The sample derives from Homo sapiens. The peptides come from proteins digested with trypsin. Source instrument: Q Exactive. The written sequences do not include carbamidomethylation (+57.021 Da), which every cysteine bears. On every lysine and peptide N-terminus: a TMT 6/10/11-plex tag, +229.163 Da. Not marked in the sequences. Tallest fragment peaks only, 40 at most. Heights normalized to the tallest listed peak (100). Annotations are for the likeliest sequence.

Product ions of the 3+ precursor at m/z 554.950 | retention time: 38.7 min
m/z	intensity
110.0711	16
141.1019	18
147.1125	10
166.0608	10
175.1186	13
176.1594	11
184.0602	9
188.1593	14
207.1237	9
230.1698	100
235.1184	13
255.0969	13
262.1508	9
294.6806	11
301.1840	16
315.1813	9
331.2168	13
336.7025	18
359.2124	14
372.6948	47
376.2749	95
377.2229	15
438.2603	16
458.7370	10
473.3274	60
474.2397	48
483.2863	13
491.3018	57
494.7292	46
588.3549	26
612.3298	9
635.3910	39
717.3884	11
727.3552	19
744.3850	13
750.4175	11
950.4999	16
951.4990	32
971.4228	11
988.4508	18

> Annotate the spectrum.
230.1698 -> intact tag | 294.6806 -> y(3)^2 | 315.1813 -> b(3)^2 | 372.6948 -> b(4)^2 | 376.2749 -> y(1) | 483.2863 -> b(2)-NH3 | 491.3018 -> y(2) | 494.7292 -> b(6)^2 | 588.3549 -> y(3) | 612.3298 -> b(3)-NH3 | 727.3552 -> b(4)-NH3 | 744.3850 -> b(4) | 971.4228 -> b(6)-NH3 | 988.4508 -> b(6)

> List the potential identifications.
RNEDEDSPN[+0.9840]K (0.99)

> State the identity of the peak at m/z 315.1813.
The ion observed at m/z 315.1813 is b(3)^2. It represents the first 3 residues (RNE), charge 2+.

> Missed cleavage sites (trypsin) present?
It contains 1, located after R1.

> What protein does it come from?
Large ribosomal subunit protein eL31 (RPL31, P62899), residues 92 to 101.